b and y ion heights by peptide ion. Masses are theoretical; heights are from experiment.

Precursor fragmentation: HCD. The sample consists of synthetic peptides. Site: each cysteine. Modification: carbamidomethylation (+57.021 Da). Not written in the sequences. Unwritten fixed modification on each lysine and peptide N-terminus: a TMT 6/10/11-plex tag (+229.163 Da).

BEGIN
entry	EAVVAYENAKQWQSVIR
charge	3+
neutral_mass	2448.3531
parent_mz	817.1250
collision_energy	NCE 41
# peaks
#1 1587.880:30 [y11]
#2 1458.838:40 [y10]
#3 1344.795:20 [y9]
#4 1176.610:50 [b9]
#5 1138.128:30 [b16 2+]
#6 1105.573:40 [b8]
#7 1010.562:40 [y15 2+]
#8 991.530:80 [b7]
#9 988.536:40 [b13 2+]
#10 961.028:50 [y14 2+]
#11 924.506:50 [b12 2+]
#12 916.500:140 [y7]
#13 911.494:70 [y13 2+]
#14 875.976:30 [y12 2+]
#15 862.487:140 [b6]
#16 831.467:130 [b11 2+]
#17 794.444:30 [y11 2+]
#18 788.441:160 [y6]
#19 767.438:110 [b10 2+]
#20 729.923:80 [y10 2+]
#21 699.424:589 [b5]
#22 672.901:40 [y9 2+]
#23 637.383:40 [y8 2+]
#24 628.387:699 [b4]
#25 602.362:130 [y5]
#26 529.318:999 [b3]
#27 474.303:150 [y4]
#28 430.250:889 [b2]
#29 387.271:80 [y3]
#30 359.213:709 [b1]
#31 288.203:80 [y2]
#32 175.119:599 [y1]
END

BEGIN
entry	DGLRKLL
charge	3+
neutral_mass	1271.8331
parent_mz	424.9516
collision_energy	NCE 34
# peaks
#1 671.404:33 [b4]
#2 602.444:100 [y3]
#3 515.303:233 [b3]
#4 464.829:999 [y6 2+]
#5 402.219:266 [b2]
#6 345.197:466 [b1]
#7 336.206:133 [b4 2+]
#8 245.186:67 [y2]
#9 132.102:67 [y1]
END

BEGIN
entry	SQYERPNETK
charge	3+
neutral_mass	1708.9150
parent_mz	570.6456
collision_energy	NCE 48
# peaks
#1 817.462:420 [y5]
#2 737.367:370 [b4]
#3 720.409:220 [y4]
#4 617.307:40 [b8 2+]
#5 608.324:440 [b3]
#6 606.366:210 [y3]
#7 552.785:20 [b7 2+]
#8 487.285:90 [y6 2+]
#9 477.323:460 [y2]
#10 447.238:80 [b5 2+]
#11 445.261:999 [b2]
#12 409.234:20 [y5 2+]
#13 376.276:529 [y1]
#14 317.202:460 [b1]
END

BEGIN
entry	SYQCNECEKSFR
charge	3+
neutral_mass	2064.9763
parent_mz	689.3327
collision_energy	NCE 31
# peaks
#1 1300.514:230 [b8]
#2 1055.551:110 [y6]
#3 1011.440:450 [b6]
#4 946.440:999 [b11 2+]
#5 895.520:80 [y5]
#6 882.398:220 [b5]
#7 875.398:280 [y11 2+]
#8 872.905:370 [b10 2+]
#9 829.389:290 [b9 2+]
#10 793.866:140 [y10 2+]
#11 768.355:170 [b4]
#12 766.477:110 [y4]
#13 729.837:180 [y9 2+]
#14 649.822:80 [y8 2+]
#15 608.324:480 [b3]
#16 592.800:110 [y7 2+]
#17 528.279:819 [y6 2+]
#18 480.266:210 [b2]
#19 448.264:80 [y5 2+]
#20 409.219:150 [y3]
#21 383.742:450 [y4 2+]
#22 322.187:70 [y2]
#23 317.202:210 [b1]
#24 175.119:779 [y1]
END

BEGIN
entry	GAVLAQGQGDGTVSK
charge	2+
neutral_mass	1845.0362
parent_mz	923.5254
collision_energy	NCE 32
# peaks
#1 1559.859:40 [y14]
#2 1488.822:160 [y13]
#3 1470.775:70 [b14]
#4 1389.754:330 [y12]
#5 1383.743:130 [b13]
#6 1284.675:100 [b12]
#7 1276.669:509 [y11]
#8 1205.632:290 [y10]
#9 1183.627:40 [b11]
#10 1126.605:599 [b10]
#11 1077.574:609 [y9]
#12 1020.552:120 [y8]
#13 1011.578:60 [b9]
#14 954.557:250 [b8]
#15 892.494:410 [y7]
#16 835.472:100 [y6]
#17 826.498:160 [b7]
#18 769.477:519 [b6]
#19 720.445:999 [y5]
#20 663.424:70 [y4]
#21 641.418:629 [b5]
#22 603.320:10 [y10 2+]
#23 570.381:819 [b4]
#24 562.376:190 [y3]
#25 463.308:519 [y2]
#26 457.297:829 [b3]
#27 376.276:300 [y1]
#28 358.229:430 [b2]
#29 287.192:110 [b1]
END

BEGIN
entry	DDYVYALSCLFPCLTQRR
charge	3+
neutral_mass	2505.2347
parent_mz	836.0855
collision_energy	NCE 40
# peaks
#1 1350.677:20 [y10]
#2 1316.603:20 [b9]
#3 1190.646:20 [y9]
#4 1156.572:120 [b8]
#5 1077.562:60 [y8]
#6 1069.540:190 [b7]
#7 1024.016:100 [y16 2+]
#8 956.456:759 [b6]
#9 942.485:30 [y15 2+]
#10 930.494:160 [y7]
#11 892.950:60 [y14 2+]
#12 885.419:739 [b5]
#13 833.441:30 [y6]
#14 811.419:40 [y13 2+]
#15 775.900:20 [y12 2+]
#16 722.356:999 [b4]
#17 719.358:30 [y11 2+]
#18 675.842:20 [y10 2+]
#19 673.410:30 [y5]
#20 623.287:440 [b3]
#21 595.827:30 [y9 2+]
#22 560.326:30 [y4]
#23 539.285:50 [y8 2+]
#24 465.751:150 [y7 2+]
#25 460.224:460 [b2]
#26 345.197:140 [b1]
#27 337.209:10 [y5 2+]
#28 331.220:30 [y2]
#29 175.119:390 [y1]
END

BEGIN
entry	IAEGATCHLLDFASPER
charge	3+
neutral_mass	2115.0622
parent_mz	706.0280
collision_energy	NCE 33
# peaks
#1 1184.606:20 [y10]
#2 1047.547:90 [y9]
#3 934.463:230 [y8]
#4 932.471:150 [b7]
#5 887.415:10 [y16 2+]
#6 821.379:160 [y7]
#7 814.919:20 [b13 2+]
#8 779.400:20 [b12 2+]
#9 772.440:60 [b6]
#10 706.352:999 [y6]
#11 672.822:10 [y11 2+]
#12 671.393:60 [b5]
#13 648.353:60 [b10 2+]
#14 600.355:30 [b4]
#15 592.807:70 [y10 2+]
#16 591.811:190 [b9 2+]
#17 559.283:50 [y5]
#18 543.334:20 [b3]
#19 535.269:330 [b8 2+]
#20 488.246:40 [y4]
#21 414.291:10 [b2]
#22 401.214:30 [y3]
#23 343.254:20 [b1]
#24 175.119:60 [y1]
END